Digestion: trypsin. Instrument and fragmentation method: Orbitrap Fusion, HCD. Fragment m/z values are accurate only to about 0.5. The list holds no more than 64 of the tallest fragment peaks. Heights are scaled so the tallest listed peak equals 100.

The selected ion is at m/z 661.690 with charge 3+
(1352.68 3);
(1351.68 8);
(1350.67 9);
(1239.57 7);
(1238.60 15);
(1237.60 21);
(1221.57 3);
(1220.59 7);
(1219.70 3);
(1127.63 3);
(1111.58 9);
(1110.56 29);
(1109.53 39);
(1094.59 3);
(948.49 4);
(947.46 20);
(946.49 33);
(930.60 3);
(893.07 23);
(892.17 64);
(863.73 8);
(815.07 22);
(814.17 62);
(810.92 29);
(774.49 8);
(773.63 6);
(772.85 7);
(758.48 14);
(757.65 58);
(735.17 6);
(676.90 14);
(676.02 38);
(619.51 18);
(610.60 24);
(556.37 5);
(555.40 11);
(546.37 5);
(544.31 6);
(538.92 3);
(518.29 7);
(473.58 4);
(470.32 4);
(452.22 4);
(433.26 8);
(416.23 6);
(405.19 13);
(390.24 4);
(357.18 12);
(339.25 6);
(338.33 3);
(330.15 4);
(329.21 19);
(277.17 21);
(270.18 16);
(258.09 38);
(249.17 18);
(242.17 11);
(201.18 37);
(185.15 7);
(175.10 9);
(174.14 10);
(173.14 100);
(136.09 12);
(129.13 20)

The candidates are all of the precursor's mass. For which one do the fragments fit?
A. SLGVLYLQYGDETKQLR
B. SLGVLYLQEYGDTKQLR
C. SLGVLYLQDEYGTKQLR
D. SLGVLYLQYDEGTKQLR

Answer: A
Matched b and y ions per candidate: 22 for A, 18 for B, 19 for C and 20 for D.

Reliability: 0.99
Ion assignments:
ion	m/z
a2	173.14
y15++	892.17
y13++	814.17
y12++	757.65
y9	1109.53
y11++	676.02
b3	258.09
b2	201.18
y8	946.49
y9 M+1	1110.56
y10	1237.60
y8 M+1	947.46
a4	329.21
y10++	619.51
y2-H2O	270.18
y10 M+1	1238.60
b4	357.18
imm Y	136.09
y9++	555.40
y1	175.10
y11	1350.67
y6	774.49
y11 M+1	1351.68
y14++	863.73
y10-NH3	1220.59
b4-H2O	339.25
y3	416.23
y4	544.31
y9-H2O++	546.37
b5-H2O	452.22
b5	470.32
y10-NH3 M+1	1221.57
b10	1094.59
b10-H2O++	538.92